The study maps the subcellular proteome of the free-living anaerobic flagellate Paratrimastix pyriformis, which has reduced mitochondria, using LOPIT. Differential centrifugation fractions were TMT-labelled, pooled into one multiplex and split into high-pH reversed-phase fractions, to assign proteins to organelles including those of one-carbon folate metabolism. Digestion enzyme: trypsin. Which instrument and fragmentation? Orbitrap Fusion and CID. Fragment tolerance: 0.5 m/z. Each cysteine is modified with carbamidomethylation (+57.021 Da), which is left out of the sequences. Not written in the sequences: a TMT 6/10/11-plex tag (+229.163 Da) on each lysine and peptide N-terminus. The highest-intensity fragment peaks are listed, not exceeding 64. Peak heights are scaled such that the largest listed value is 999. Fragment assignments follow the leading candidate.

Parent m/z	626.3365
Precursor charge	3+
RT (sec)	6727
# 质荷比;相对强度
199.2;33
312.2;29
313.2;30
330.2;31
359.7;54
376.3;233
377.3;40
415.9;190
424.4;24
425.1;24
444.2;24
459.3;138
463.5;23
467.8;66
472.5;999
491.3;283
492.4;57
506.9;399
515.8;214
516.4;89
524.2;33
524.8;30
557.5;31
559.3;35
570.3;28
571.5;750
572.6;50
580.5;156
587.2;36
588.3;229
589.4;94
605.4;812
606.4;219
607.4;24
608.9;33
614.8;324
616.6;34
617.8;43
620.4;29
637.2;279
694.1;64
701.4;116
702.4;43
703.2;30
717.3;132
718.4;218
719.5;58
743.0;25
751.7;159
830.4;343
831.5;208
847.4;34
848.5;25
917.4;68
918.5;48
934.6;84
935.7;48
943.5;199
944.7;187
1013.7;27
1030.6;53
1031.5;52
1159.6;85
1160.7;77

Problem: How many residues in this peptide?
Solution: Length: 12 residues.

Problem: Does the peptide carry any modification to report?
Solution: No.

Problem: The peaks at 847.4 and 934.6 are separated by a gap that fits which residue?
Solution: Between the peaks lies a gap of 87.2, matching serine (S), for which the residue mass is 87.0.

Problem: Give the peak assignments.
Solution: y1 = 376.3 | y1+i = 377.3 | b5²⁺ = 415.9 | y5²⁺ = 424.4 | y6²⁺ = 467.8 | b6²⁺ = 472.5 | y2 = 491.3 | y2+i = 492.4 | b7-H2O²⁺ = 506.9 | b8-H2O²⁺ = 571.5 | b8²⁺ = 580.5 | y3-NH3 = 588.3 | y3-NH3+i = 589.4 | y3 = 605.4 | y3+i = 606.4 | b9²⁺ = 637.2 | y4-NH3 = 701.4 | b4 = 717.3 | y4 = 718.4 | y4+i = 719.5 | b11²⁺ = 751.7 | b5 = 830.4 | b5+i = 831.5 | y5 = 847.4 | y6 = 934.6 | y6+i = 935.7 | b6 = 943.5 | b7 = 1030.6 | b8 = 1159.6

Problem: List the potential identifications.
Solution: EDDQILSELNDK, 99%

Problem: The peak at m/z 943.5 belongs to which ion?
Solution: m/z 943.5 is b6: the first 6 residues (EDDQIL), charge 1+.

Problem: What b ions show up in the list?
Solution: b4, b5, b6, b7, b8, b9 and b11.

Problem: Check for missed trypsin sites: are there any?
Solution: No missed cleavages.